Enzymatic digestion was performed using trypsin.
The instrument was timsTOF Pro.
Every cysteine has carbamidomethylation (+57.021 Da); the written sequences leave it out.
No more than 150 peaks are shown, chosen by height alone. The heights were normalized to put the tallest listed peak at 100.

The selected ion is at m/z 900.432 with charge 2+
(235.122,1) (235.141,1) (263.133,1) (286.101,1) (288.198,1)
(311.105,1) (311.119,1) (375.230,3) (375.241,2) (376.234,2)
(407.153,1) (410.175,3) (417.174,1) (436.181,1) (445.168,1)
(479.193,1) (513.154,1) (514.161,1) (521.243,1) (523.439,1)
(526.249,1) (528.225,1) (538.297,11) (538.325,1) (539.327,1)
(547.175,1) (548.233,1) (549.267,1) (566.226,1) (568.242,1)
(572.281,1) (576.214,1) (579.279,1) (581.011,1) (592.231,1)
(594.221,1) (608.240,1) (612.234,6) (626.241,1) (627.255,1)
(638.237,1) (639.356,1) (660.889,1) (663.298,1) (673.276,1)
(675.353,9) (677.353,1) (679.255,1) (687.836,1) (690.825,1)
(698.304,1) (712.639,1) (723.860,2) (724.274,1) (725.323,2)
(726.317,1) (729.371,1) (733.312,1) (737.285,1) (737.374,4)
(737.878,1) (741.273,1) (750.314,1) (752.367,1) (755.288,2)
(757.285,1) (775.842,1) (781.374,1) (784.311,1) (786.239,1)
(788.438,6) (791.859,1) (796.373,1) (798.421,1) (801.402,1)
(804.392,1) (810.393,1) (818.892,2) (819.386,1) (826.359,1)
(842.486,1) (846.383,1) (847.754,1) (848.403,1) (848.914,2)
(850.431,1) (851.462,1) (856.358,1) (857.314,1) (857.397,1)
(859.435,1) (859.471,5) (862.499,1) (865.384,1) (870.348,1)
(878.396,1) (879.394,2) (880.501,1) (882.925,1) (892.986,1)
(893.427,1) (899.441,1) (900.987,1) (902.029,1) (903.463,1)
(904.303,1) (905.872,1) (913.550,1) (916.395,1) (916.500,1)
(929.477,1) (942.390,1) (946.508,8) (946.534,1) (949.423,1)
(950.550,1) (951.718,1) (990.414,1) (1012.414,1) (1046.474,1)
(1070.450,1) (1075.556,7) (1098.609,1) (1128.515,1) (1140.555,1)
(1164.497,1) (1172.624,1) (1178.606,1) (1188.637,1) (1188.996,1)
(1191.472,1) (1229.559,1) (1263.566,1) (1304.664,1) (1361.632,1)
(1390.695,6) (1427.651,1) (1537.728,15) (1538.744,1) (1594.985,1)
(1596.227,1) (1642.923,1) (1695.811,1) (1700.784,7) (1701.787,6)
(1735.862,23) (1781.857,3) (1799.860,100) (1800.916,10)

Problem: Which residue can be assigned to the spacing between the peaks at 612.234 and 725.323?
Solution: The peaks are 113.089 apart, matching leucine or isoleucine (L/I) with residue mass 113.084.

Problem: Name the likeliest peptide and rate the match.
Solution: VYM[+15.9949]SDLESALHYSLR
Confidence: 99%

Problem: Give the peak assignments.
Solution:
- 235.141: a2
- 263.133: b2
- 288.198: y2
- 375.230: y3
- 410.175: b3
- 479.193: b4-H2O
- 538.297: y4
- 548.233: b5-CH4SO
- 594.221: b5-H2O
- 612.234: b5
- 675.353: y5
- 725.323: b6
- 788.438: y6
- 859.471: y7
- 929.477: y8-NH3
- 946.508: y8
- 1012.414: b9
- 1075.556: y9
- 1188.637: y10
- 1361.632: b12-CH4SO
- 1390.695: y12
- 1537.728: y13
- 1538.744: y13 isotope
- 1700.784: y14
- 1701.787: y14 isotope
- 1799.860: parent

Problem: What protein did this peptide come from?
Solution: Sulfhydryl oxidase (LOC113098058, A0A6P6PCL7, Carassius auratus), residues 308 to 322 (not unique: other genes encoding it, 11).